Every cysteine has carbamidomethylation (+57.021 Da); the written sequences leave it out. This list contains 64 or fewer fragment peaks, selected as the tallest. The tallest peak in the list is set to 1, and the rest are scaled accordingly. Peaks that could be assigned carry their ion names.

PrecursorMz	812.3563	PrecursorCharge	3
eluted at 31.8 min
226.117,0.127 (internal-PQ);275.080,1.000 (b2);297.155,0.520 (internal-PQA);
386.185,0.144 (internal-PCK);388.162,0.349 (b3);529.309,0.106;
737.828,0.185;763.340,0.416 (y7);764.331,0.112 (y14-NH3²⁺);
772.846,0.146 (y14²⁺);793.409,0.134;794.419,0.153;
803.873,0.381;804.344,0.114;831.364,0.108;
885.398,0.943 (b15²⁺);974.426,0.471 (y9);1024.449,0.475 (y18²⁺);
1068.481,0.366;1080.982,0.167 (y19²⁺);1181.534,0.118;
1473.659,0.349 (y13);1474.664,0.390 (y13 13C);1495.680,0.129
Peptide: NCIYDPQAPCKNPNPCGSNTK [0.90]
Modifications: only the fixed ones | Calculated mass: 2434.0464 Da | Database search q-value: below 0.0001
Probably co-isolated: KGEQLCDTYGPTVR/2 at m/z 812.39, with 529.309 -> y5, 831.364 -> b7, 1068.481 -> y9, 1495.680 -> y13

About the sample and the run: The sample was prepared from Nasonia vitripennis. The peptides come from proteins digested with trypsin. MS instrument: Q Exactive HF.